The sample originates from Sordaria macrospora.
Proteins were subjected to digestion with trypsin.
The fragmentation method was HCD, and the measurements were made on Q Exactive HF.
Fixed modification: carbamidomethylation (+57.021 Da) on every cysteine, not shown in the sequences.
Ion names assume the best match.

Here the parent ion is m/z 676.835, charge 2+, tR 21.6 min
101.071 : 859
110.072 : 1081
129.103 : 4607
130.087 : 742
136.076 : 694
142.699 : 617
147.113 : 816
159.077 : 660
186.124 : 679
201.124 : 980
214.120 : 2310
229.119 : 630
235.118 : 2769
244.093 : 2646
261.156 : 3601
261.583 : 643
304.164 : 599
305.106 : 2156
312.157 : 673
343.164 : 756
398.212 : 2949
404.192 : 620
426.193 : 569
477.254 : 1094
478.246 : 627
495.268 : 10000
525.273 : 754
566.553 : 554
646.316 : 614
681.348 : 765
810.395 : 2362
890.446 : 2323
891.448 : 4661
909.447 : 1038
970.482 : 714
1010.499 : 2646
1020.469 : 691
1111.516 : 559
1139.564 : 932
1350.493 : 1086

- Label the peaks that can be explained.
  y1 at 147.11, y2 at 261.16, y3 at 398.21, y4 at 495.27, y5 at 681.35, y6 at 810.40, y7 at 909.45, y8 at 1010.50, y9 at 1139.56, b3 at 214.12, b4 at 343.16, y1-18 at 129.10, y1-17 at 130.09, y4-18 at 477.25, y4-17 at 478.25, y7-18 at 891.45, b5-18 at 426.19, b6-18 at 525.27, a3 at 186.12, internal TV at 201.12, internal VE at 229.12, internal PH at 235.12, H immonium at 110.07

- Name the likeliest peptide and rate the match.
    GGVETVEWPHNK - secure, 99%

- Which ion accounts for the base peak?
  Peak m/z 495.268 -> y4: the last 4 residues (PHNK), charge 1+.

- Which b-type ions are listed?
  b3 and b4.